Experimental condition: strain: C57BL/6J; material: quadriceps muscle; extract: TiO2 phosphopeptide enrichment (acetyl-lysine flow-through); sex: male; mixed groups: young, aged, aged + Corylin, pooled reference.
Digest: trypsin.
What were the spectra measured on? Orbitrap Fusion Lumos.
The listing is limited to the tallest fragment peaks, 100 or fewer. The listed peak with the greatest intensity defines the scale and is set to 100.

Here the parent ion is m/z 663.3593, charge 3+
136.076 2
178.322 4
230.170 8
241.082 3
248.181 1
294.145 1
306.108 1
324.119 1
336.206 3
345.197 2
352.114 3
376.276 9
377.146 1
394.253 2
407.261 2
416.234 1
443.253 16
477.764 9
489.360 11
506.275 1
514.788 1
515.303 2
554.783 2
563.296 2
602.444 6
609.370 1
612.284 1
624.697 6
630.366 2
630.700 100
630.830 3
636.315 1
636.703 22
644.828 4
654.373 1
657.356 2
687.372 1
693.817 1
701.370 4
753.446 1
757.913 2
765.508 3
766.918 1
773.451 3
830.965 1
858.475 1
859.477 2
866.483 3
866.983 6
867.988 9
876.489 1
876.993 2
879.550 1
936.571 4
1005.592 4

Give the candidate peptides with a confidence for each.
[TMT6plex]-DAVRVDS[Phospho]GNYILK[TMT6plex]
ID confidence: confident, 99%
Also possible: none found

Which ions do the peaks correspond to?
| m/z | ion |
|---|---|
| 136.076 | imm. Y |
| 230.170 | intact tag |
| 336.206 | b4++ |
| 345.197 | b1 |
| 376.276 | y1 |
| 416.234 | b2 |
| 443.253 | b6++ |
| 477.764 | b7-H3PO4++ |
| 489.360 | y2 |
| 506.275 | b8-H3PO4++ |
| 515.303 | b3 |
| 563.296 | b9-H3PO4++ |
| 602.444 | y3 |
| 612.284 | b9++ |
| 630.700 | precursor-H3PO4+++ |
| 644.828 | b10-H3PO4++ |
| 654.373 | b4-NH3 |
| 657.356 | precursor-H2O+++ |
| 693.817 | b10++ |
| 701.370 | b11-H3PO4++ |
| 753.446 | b5-NH3 |
| 757.913 | b12-H3PO4++ |
| 765.508 | y4 |
| 773.451 | y12-H3PO4++ |
| 879.550 | y5 |
| 936.571 | y6 |
| 1005.592 | y7-H3PO4 |

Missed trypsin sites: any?
1 missed, following R4.

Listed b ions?
b1, b2, b3, b4, b6, b9 and b10.

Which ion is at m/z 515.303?
That peak, m/z 515.303, is b3: the first 3 residues (DAV), charge 1+.